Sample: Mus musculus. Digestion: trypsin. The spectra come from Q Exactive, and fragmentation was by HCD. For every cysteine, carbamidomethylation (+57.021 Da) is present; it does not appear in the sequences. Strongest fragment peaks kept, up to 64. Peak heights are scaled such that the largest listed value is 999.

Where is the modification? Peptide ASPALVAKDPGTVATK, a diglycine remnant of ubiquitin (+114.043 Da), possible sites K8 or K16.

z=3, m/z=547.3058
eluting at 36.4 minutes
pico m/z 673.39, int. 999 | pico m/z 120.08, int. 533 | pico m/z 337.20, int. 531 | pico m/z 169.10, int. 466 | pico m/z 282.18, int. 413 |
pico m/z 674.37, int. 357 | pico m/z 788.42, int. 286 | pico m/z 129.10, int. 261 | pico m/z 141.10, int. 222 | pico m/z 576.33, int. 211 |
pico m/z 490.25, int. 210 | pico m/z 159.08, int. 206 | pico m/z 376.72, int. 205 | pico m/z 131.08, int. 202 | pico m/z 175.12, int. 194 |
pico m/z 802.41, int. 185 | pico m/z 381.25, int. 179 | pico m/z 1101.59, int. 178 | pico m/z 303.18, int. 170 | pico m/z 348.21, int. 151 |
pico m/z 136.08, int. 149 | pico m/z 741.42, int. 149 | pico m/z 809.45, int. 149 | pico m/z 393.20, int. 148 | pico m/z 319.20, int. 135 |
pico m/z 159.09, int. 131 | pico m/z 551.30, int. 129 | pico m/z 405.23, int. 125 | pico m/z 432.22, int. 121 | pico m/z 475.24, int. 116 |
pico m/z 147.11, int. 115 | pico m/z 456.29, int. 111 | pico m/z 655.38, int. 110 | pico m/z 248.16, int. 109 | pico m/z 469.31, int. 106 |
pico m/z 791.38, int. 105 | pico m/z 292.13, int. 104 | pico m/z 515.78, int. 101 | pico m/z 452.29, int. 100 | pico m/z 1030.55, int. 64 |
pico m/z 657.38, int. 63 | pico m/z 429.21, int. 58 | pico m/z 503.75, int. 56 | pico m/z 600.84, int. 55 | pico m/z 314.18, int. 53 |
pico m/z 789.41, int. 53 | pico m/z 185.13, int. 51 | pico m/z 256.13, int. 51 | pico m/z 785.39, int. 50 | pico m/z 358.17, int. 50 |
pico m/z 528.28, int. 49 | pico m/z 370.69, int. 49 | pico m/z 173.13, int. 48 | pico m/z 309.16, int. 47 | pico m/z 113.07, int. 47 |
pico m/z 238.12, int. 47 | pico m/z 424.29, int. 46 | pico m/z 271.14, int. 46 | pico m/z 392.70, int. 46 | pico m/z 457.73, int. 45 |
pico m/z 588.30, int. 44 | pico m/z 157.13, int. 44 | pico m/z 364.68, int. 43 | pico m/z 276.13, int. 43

The ions y7²⁺ at 337.20, y7 at 673.39 and y8 at 788.42 fit K8 and not K16. Site assignment: K8 (ASPALVAK[GG]DPGTVATK).

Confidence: 99%
Peak assignments: 129.10 = y1-H2O | 131.08 = a2 | 147.11 = y1 | 159.08 = b2 | 238.12 = b3-H2O | 248.16 = y2 | 256.13 = b3 | 282.18 = PAL internal | 309.16 = b4-H2O | 319.20 = y3 | 337.20 = y7²⁺ | 381.25 = PALV internal | 429.21 = AK[GG]D internal | 452.29 = PALVA internal | 515.78 = y9²⁺ | 528.28 = VAK[GG]D internal | 551.30 = y10²⁺ | 576.33 = y6 | 600.84 = y11²⁺ | 655.38 = y7-H2O | 657.38 = y12²⁺ | 673.39 = y7 | 741.42 = y14²⁺ | 788.42 = y8 | 1030.55 = y9 | 1101.59 = y10